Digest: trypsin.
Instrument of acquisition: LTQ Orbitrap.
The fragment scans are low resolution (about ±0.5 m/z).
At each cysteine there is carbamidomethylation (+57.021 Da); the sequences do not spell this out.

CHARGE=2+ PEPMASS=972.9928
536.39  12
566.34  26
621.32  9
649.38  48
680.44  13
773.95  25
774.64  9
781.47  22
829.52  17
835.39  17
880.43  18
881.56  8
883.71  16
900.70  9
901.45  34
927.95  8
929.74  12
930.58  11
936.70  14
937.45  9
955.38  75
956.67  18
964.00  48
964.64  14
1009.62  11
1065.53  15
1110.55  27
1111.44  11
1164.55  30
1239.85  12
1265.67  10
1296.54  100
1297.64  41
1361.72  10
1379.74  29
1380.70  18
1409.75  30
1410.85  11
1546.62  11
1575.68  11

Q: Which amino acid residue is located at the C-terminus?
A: Residue: lysine (K).

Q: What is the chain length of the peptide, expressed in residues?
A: It has 18 residues.

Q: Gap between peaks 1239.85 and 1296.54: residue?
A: The two peaks differ by 56.69; this matches glycine (G), residue mass 57.02.

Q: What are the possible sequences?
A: VGIEHIGETEVTNPVGCK(+6)
Chance of being right: 99%

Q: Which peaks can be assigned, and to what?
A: [(536.39, "b5"), (566.34, "y5"), (621.32, "a6"), (649.38, "b6"), (680.44, "y6"), (773.95, "y14++"), (781.47, "y7"), (835.39, "b8"), (880.43, "y8"), (881.56, "y8 13C"), (936.70, "b9"), (964.00, "precursor-H2O++"), (1009.62, "y9"), (1065.53, "b10"), (1110.55, "y10"), (1111.44, "y10 13C"), (1164.55, "b11"), (1239.85, "y11"), (1265.67, "b12"), (1296.54, "y12"), (1297.64, "y12 13C"), (1361.72, "b13-H2O"), (1379.74, "b13"), (1380.70, "b13 13C"), (1409.75, "y13"), (1410.85, "y13 13C"), (1546.62, "y14"), (1575.68, "b15")]

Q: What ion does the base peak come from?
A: m/z 1296.54 is labelled y12, which refers to the last 12 residues (GETEVTNPVGCK), charge 1+.